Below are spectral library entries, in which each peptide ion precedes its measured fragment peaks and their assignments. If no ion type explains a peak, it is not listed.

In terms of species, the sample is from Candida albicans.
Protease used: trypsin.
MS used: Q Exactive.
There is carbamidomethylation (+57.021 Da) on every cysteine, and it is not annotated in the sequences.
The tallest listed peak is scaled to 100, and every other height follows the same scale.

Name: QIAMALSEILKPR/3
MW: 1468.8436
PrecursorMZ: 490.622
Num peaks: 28
102.06 5 E immonium
157.13 10 IA-CO internal
175.09 15 AM-CO internal
175.12 8 y1
185.13 6 IA internal
203.08 20 AM internal
214.15 22 a2
217.08 7 SE internal
224.14 5 b2-H2O
272.17 21 y2
274.12 14 AMA internal
295.18 5 b3-H2O
296.16 12 b3-NH3
330.16 6 LSE internal
400.27 26 y3
426.22 7 b4-H2O
497.25 18 b5-H2O
513.35 56 y4
513.82 18 y9^2+
610.34 8 b6-H2O
614.85 7 y11^2+
626.43 46 y5
737.47 5 y6-H2O
755.47 28 y6
842.51 100 y7
955.60 43 y8
1026.63 17 y9
1157.67 9 y10
Certainty: 99%

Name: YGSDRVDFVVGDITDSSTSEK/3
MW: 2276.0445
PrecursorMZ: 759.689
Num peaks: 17
272.12 10 VGD internal
464.24 5 y4
551.27 10 y5
638.30 25 y6
753.33 31 y7
793.35 45 b7
854.37 78 y8
940.41 80 b8
967.45 12 y9
1011.49 63 a9
1039.48 100 b9
1082.49 15 y10
1110.55 7 a10
1138.55 10 b10
1139.51 67 y11
1238.58 21 y12
1310.60 54 b12
Certainty: 99%

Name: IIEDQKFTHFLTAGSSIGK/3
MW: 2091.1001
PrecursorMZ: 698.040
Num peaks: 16
147.11 10 y1
199.18 69 a2
204.13 22 y2
227.17 17 b2
317.22 15 y3
548.30 14 y6
619.34 22 y7
702.37 11 y8-H2O
720.39 40 y8
792.42 10 b14-H2O^2+
833.47 29 y9
924.47 14 y17-H2O^2+
980.54 22 y10
1218.66 15 y12
1365.72 12 y13
1865.95 100 y17
Certainty: 99%